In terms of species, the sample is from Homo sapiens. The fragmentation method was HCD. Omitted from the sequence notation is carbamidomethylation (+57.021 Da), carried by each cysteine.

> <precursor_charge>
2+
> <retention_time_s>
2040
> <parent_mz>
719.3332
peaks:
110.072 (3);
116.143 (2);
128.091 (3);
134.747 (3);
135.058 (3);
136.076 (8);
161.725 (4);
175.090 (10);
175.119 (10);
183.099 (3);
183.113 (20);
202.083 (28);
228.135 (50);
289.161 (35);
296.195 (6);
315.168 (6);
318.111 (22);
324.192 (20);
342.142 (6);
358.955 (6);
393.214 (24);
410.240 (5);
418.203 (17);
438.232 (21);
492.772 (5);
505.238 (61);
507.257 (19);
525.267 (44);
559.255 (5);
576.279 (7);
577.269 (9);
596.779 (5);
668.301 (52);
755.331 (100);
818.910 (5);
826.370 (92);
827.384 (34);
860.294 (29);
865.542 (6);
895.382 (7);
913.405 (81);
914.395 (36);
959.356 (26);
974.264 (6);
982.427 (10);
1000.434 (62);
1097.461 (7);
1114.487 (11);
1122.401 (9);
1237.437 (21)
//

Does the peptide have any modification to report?
Yes, it has cyclisation to pyroglutamate on the N-terminus.

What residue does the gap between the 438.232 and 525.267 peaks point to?
Between the peaks lies a gap of 87.035, matching serine (S), for which the residue mass is 87.032.

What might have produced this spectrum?
(pyro)-QVLNSSASYSENR (confident)

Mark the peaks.
755.33  y6
826.37  y7
913.41  y8
1000.43  y9
505.24  y4
668.30  y5
228.14  LN internal
525.27  b5
289.16  y2
202.08  NS internal
438.23  b4
183.11  a2
324.19  b3
507.26  b5-18
418.20  y3
1114.49  y10
982.43  y9-18
175.12  y1
136.08  Y immonium
1097.46  y10-17
895.38  y8-18
315.17  LNS internal
296.20  a3
410.24  a4

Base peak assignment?
For m/z 755.331, the assignment is y6: the last 6 residues (SYSENR), charge 1+.